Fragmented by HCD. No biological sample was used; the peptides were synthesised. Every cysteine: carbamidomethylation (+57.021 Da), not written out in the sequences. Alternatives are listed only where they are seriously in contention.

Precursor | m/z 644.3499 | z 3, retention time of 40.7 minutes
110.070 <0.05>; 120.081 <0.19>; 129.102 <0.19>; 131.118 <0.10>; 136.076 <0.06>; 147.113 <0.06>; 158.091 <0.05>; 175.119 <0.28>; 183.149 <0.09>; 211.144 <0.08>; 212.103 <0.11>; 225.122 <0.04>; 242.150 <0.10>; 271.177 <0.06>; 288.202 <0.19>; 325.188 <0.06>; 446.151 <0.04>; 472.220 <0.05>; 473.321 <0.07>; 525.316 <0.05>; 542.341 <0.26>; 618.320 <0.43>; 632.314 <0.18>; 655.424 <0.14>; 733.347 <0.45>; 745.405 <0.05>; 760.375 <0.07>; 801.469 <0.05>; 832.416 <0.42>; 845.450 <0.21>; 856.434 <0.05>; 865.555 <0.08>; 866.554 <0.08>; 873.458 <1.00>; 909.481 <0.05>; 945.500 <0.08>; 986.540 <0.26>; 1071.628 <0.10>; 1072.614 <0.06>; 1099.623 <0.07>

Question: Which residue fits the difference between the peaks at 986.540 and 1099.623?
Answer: Observed 113.083, residue mass 113.084, matched to leucine or isoleucine (L/I).

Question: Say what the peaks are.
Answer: 120.081 immonium F, 158.091 y1-NH3, 175.119 y1, 225.122 b2-NH3, 242.150 b2, 271.177 y2-NH3, 288.202 y2, 446.151 DSNE internal, 618.320 y5, 733.347 y6, 832.416 y7, 845.450 y15++, 856.434 b8-NH3, 873.458 b8, 909.481 y16++, 945.500 y8, 986.540 b9, 1071.628 a10, 1099.623 b10

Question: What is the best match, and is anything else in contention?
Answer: LQFVRGGDIIVDSNELR
Conf.: high, 99%

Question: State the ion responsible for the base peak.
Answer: m/z 873.458 corresponds to b8, i.e. the first 8 residues (LQFVRGGD), charge 1+.

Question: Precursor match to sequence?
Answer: Theory gives m/z 644.3497; the error is then +0.3 ppm.

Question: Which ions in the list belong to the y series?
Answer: y1, y2, y5, y6, y7, y8, y15 and y16.

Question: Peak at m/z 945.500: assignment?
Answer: The annotation at m/z 945.500 is y8, which stands for the last 8 residues (IVDSNELR), charge 1+.